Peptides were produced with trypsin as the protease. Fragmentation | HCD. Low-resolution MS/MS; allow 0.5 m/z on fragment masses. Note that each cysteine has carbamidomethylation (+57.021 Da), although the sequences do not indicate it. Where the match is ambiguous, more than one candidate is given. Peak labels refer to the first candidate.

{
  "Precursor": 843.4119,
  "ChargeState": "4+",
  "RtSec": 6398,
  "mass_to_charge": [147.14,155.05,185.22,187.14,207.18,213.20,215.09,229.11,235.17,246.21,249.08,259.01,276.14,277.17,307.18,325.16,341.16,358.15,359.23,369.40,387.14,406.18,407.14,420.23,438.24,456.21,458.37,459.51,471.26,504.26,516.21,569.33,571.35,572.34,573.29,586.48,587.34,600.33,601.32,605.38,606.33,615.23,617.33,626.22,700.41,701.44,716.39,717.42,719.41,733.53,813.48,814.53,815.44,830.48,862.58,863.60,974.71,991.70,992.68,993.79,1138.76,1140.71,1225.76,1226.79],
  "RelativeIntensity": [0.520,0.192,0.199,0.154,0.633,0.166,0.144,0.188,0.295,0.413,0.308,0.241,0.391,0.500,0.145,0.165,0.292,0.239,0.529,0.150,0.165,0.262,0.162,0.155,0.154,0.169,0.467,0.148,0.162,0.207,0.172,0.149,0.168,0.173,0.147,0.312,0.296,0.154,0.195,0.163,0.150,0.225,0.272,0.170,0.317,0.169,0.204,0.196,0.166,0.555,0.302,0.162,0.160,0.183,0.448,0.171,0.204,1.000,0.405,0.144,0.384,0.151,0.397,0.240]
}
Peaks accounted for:
- 147.14: y1 +K
- 246.21: y2 +V
- 359.23: y3 +L
- 458.37: y4 +V
- 586.48: y5 +Q
- 733.53: y6 +F
- 862.58: y7 +E
- 991.70: y8 +E
- 1138.76: y9 +F
- 1225.76: y10 +S
- 155.05: b2 +GP
- 456.21: b5 +STL
- 571.35: b6 +D
- 700.41: b7 +E
- 813.48: b8 +L
- 325.16: b4-H2O
- 438.24: b5-H2O
- 459.51: y4 isotope
- 701.44: b7 isotope
- 814.53: b8 isotope
- 863.60: y7 isotope
- 992.68: y8 isotope
- 1226.79: y10 isotope
Peptide: GPSTLDELFEELDKNGDGEVSFEEFQVLVK
Conf.: very strong
Other possibilities: none found
PTMs: none
Error: +1.3 ppm
Explained intensity: 47%
Bond coverage: 15 of 29
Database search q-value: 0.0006
Observed mass: 3369.618 Da